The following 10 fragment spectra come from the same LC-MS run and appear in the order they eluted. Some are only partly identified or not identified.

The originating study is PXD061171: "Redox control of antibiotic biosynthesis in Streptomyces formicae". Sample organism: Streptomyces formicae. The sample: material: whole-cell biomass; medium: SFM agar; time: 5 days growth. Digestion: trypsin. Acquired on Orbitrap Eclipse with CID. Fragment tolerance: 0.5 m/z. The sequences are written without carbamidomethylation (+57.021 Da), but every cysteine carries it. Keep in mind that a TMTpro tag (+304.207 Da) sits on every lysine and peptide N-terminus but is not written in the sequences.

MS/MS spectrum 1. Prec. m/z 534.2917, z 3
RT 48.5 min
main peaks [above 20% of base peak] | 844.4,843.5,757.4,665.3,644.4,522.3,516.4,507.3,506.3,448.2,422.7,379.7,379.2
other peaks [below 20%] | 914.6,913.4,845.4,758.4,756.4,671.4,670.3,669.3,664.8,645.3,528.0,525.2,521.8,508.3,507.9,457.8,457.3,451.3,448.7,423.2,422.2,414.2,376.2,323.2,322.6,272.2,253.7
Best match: APNGLSSYPHPR picked at isotope +1
Probability correct: 99%
Protein: Pyruvate dehydrogenase E1 component (KY5_2447, A0A291Q7I9)
Identified fragments: 253.7 (y4++) | 272.2 (y2) | 323.2 (b4++) | 376.2 (b1) | 379.2 (y6++) | 422.2 (y7++) | 457.3 (b7-H2O++) | 506.3 (y4) | 528.0 (prec-H2O+++) | 644.4 (b4) | 645.3 (b4 isotope) | 665.3 (b10++) | 669.3 (y5) | 756.4 (y6) | 757.4 (b5) | 758.4 (b5 isotope) | 843.5 (y7) | 844.4 (b6) | 845.4 (b6 isotope) | 913.4 (b7-H2O)

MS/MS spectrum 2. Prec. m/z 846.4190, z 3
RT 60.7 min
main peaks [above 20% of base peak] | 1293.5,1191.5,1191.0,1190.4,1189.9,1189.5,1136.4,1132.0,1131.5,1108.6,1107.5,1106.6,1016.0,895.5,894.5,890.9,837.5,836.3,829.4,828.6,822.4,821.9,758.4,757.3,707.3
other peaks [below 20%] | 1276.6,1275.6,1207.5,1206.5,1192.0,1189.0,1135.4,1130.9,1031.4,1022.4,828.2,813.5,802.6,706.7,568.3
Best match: SDAEEWLASHPDHPLAAETR picked at isotope +1
Probability correct: 99%
Protein: Methyltransferase domain-containing protein (KY5_2294, A0A291Q6T1)
Identified fragments: 707.3 (b4) | 757.3 (y7) | 821.9 (b12++) | 836.3 (b5) | 837.5 (b5 isotope) | 890.9 (b13++) | 894.5 (y8) | 895.5 (y8 isotope) | 1016.0 (y18++) | 1022.4 (b6) | 1031.4 (b16++) | 1106.6 (y10) | 1107.5 (y10 isotope) | 1131.5 (b18++) | 1135.4 (b7) | 1206.5 (b8) | 1275.6 (b9-H2O) | 1276.6 (b9-H2O isotope) | 1293.5 (b9)

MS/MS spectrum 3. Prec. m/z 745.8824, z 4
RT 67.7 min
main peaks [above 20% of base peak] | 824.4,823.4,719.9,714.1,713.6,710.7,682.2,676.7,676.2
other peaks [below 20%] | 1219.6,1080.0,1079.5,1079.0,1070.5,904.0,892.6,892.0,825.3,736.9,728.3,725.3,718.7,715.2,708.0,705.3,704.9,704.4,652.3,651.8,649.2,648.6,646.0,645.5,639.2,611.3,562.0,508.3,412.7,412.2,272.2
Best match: VDALVTGHTHNAYVCTIPDPAGNPR picked at isotope +1
Probability correct: 90%
Protein: 5'-nucleotidase (KY5_3801c, A0A291QAT5)
Identified fragments: 272.2 (y2) | 412.2 (y8++) | 611.3 (y6) | 649.2 (y12++) | 682.2 (b16+++) | 719.9 (b17+++) | 725.3 (b11++) | 823.4 (y8) | 824.4 (y8 isotope) | 1079.0 (b17++)

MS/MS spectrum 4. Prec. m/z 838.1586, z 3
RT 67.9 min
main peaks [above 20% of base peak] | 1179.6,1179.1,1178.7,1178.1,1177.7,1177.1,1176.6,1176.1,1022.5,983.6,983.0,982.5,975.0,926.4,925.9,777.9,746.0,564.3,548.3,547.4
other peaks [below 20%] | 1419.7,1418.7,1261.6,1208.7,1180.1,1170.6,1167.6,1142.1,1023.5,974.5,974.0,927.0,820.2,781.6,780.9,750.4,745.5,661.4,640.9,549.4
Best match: GSDSVSNAPLADKLPK picked at isotope +1
Probability correct: 99%
Protein: Putative arginine/ornithine binding protein (KY5_5402c, A0A291QF40)
Identified fragments: 547.4 (y4++) | 548.3 (y2) | 549.4 (y2 isotope) | 564.3 (b3) | 661.4 (y3) | 745.5 (y8++) | 750.4 (b5) | 780.9 (y9++) | 926.4 (b13++) | 975.0 (y13++) | 983.0 (b14++) | 1022.5 (b8) | 1023.5 (b8 isotope) | 1208.7 (y5) | 1261.6 (y6-H2O) | 1418.7 (b12) | 1419.7 (b12 isotope)

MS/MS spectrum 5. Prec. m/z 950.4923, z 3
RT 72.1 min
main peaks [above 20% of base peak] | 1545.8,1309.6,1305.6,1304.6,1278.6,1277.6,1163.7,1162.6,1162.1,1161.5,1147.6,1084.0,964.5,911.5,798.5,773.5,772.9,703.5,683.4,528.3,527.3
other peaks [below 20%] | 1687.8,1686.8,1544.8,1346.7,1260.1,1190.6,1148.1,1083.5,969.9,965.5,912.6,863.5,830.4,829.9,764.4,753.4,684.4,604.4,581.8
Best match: VEAVCTPENPGLDGGHLDGVPVVGR picked at isotope +1
Probability correct: 85%
Other candidates: VEAVCTPEN[Deamidated]PGLDGGHLDGVPVVGR [15%]
Protein: Undecaprenyl-phosphate galactosephosphotransferase (KY5_0167c, A0A291Q109)
Identified fragments for the leading candidate: 527.3 (y5) | 528.3 (y5 isotope) | 581.8 (y12++) | 604.4 (b3) | 683.4 (y7) | 684.4 (y7 isotope) | 703.5 (b4) | 772.9 (y16++) | 798.5 (y8) | 829.9 (y17++) | 863.5 (b5) | 911.5 (y9) | 912.6 (y9 isotope) | 964.5 (b6) | 965.5 (b6 isotope) | 969.9 (b16++) | 1084.0 (b18++) | 1162.1 (b20++) | 1162.6 (y12) | 1163.7 (y12 isotope) | 1190.6 (b8) | 1260.1 (b22++) | 1277.6 (y13) | 1304.6 (b9) | 1305.6 (b9 isotope) | 1309.6 (b23++) | 1544.8 (y16) | 1686.8 (b13) | 1687.8 (b13 isotope)

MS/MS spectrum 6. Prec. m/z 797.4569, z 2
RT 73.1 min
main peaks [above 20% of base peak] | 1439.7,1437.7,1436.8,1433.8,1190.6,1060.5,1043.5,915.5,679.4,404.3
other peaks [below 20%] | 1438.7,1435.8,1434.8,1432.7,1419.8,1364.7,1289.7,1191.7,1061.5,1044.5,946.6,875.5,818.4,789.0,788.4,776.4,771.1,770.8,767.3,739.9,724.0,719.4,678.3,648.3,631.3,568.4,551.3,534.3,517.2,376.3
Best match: VFQPVANPYVR
Probability correct: 99%
Protein: Neprosin PEP catalytic domain-containing protein (KY5_7519, A0A291QLY1)
Identified fragments: 376.3 (a1) | 404.3 (b1) | 517.2 (y4-NH3) | 534.3 (y4) | 551.3 (b2) | 631.3 (y5-NH3) | 648.3 (y5) | 679.4 (b3) | 719.4 (y6) | 776.4 (b4) | 788.4 (prec-H2O++) | 818.4 (y7) | 875.5 (b5) | 915.5 (y8) | 946.6 (b6) | 1043.5 (y9) | 1044.5 (y9 isotope) | 1060.5 (b7) | 1061.5 (b7 isotope) | 1190.6 (y10) | 1191.7 (y10 isotope) | 1419.8 (b10)

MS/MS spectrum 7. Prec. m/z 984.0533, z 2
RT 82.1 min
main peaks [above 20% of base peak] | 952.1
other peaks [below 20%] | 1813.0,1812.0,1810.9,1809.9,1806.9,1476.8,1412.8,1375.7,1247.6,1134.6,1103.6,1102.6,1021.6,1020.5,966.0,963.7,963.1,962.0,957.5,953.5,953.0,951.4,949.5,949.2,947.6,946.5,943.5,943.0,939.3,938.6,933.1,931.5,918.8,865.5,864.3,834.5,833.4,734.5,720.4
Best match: GETQILGVTTLNM[Oxidation]LR picked at isotope +1
Probability correct: 55%
Other candidates: GETQILGVTTLN[Deamidated]M[Oxidation]LR [25%]
Identified fragments for the leading candidate: 833.4 (b5) | 1102.6 (b8)

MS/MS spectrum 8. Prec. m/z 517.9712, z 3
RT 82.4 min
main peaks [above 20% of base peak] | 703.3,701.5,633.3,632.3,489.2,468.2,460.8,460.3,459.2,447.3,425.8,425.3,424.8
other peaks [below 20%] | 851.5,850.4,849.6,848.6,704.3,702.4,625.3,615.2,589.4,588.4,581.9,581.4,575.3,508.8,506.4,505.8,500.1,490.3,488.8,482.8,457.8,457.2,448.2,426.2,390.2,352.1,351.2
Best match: LAVLFAGQGSQR picked at isotope +1
Probability correct: 99%
Protein: Malonyl CoA-acyl carrier protein transacylase (KY5_7334, A0A291QLB3)
Identified fragments: 352.1 (y7++) | 390.2 (y3) | 424.8 (b5++) | 447.3 (y4) | 448.2 (y4 isotope) | 460.3 (b6++) | 488.8 (b7++) | 575.3 (y5) | 581.4 (b9++) | 588.4 (b3) | 589.4 (b3 isotope) | 625.3 (b10++) | 632.3 (y6) | 633.3 (y6 isotope) | 701.5 (b4) | 703.3 (y7) | 704.3 (y7 isotope) | 848.6 (b5) | 850.4 (y8)

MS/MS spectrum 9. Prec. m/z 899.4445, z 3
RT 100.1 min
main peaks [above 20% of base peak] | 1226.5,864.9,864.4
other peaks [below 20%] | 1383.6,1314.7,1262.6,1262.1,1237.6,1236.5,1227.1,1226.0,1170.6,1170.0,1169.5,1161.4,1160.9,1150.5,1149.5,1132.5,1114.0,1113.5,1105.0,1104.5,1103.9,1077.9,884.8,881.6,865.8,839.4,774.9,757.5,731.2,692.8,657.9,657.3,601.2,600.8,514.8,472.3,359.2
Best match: AYFATGIDGLFSDN[Deamidated]CDTALLAR
Probability correct: 75%
Identified fragments: 359.2 (y3) | 472.3 (y4) | 657.3 (b10++) | 731.2 (b11++) | 757.5 (b4) | 1103.9 (b18-H2O++) | 1132.5 (y10-NH3) | 1149.5 (y10) | 1170.0 (b19++) | 1226.5 (b20++) | 1236.5 (y11) | 1262.1 (b21++) | 1383.6 (y12)

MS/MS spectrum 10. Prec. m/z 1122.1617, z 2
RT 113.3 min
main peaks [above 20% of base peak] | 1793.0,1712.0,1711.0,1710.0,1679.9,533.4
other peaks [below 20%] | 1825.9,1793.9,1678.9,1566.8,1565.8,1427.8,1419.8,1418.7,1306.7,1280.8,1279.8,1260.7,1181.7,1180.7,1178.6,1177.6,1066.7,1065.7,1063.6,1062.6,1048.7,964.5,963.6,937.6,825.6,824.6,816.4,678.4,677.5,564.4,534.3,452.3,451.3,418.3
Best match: IDPWFVDQ[Deamidated]LFLIK
Probability correct: 75%
Other candidates: IDPWFVDQLFLIK picked at isotope +1 [15%]
Protein: Carbamoyl phosphate synthase large chain (carB, A0A291Q485)
Identified fragments for the leading candidate: 418.3 (b1) | 451.3 (y1) | 452.3 (y1 isotope) | 533.4 (b2) | 534.3 (b2 isotope) | 564.4 (y2) | 677.5 (y3) | 678.4 (y3 isotope) | 816.4 (b4) | 824.6 (y4) | 825.6 (y4 isotope) | 937.6 (y5) | 963.6 (b5) | 1048.7 (y6-H2O) | 1062.6 (b6) | 1063.6 (b6 isotope) | 1066.7 (y6) | 1177.6 (b7) | 1181.7 (y7) | 1280.8 (y8) | 1306.7 (b8) | 1419.8 (b9) | 1427.8 (y9) | 1566.8 (b10) | 1679.9 (b11) | 1711.0 (y11) | 1712.0 (y11 isotope) | 1793.0 (b12) | 1793.9 (b12 isotope) | 1825.9 (y12)